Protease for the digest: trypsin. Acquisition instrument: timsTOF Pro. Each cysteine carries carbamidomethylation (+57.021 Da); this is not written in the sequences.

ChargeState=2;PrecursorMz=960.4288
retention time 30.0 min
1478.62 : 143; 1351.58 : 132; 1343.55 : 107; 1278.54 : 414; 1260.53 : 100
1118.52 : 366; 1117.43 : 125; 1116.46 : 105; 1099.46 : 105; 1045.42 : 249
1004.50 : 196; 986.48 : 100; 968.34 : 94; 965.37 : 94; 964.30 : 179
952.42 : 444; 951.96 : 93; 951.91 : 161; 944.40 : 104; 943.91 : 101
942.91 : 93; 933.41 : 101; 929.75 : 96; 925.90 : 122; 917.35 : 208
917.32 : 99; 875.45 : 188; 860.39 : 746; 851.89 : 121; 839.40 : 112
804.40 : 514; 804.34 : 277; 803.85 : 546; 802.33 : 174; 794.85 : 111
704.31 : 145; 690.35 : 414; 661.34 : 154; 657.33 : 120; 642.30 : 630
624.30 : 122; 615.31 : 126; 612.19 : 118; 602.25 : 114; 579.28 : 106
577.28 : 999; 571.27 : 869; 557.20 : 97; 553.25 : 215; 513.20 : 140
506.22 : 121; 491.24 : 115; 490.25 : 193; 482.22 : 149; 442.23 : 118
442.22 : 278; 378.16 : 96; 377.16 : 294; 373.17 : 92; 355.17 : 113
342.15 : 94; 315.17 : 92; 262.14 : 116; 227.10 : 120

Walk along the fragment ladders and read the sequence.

At charge 2+, a precursor m/z of 960.4288 gives a neutral mass of 1918.843 Da.

Here is the y series, read from the C-terminus and starting from water plus a proton (19.018):
y2 262.14: +243.12 = a gap that fits D + K, or R + S (order open)
y3 377.16: +115.02 = D
y4 490.25: +113.09 = L/I
y5 577.28: +87.03 = S
y6 690.35: +113.07 = L/I
y7 804.40: +114.05 = N
y8 875.45: +71.05 = A
y10 1118.52: +243.07 = a gap that fits D + Q, or E + N (order open)
y11 1278.54: +160.02 = C(+57.02)
y13 1478.62: +200.08 = a gap that fits A + E (order open)
Difference between MH+ and the last y ion: 441.23 = a gap of unknown composition

b ladder from the N-terminus, baseline proton = 1.007:
b ion 442.23: +441.22 = a gap of unknown composition
b ion 571.27: +129.04 = E
b ion 642.30: +71.03 = A
b ion 802.33: +160.03 = C(+57.02)
b ion 917.35: +115.02 = D
b ion 1045.42: +128.07 = Q
b ion 1116.46: +71.04 = A

From these steps alone: <441.22>EACDQANLSLD<243.12>. Mass does not tell L from I, so L stands for either.

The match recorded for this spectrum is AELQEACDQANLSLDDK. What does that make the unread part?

The gap of 441.22 is AELQ, calculated 441.222.
The gap of 243.12 is DK, calculated 243.122.
The whole peptide comes to 1918.858 Da, against 1918.843 measured.

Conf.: high, 99%
Peak identities: 262.14 y2 | 377.16 y3 | 442.22 internal-LQEA | 442.23 b4 | 490.25 y4 | 553.25 b5-H2O | 571.27 b5 | 577.28 y5 | 624.30 b6-H2O | 642.30 b6 | 690.35 y6 | 794.85 y14-H2O^2 | 802.33 b7 | 803.85 y14^2 | 804.40 y7 | 851.89 y15-NH3^2 | 860.39 y15^2 | 875.45 y8 | 917.35 b8 | 951.91 precursor-NH3^2 | 986.48 y9-NH3 | 1045.42 b9 | 1116.46 b10 | 1118.52 y10 | 1260.53 y11-H2O | 1278.54 y11 | 1343.55 b12 | 1478.62 y13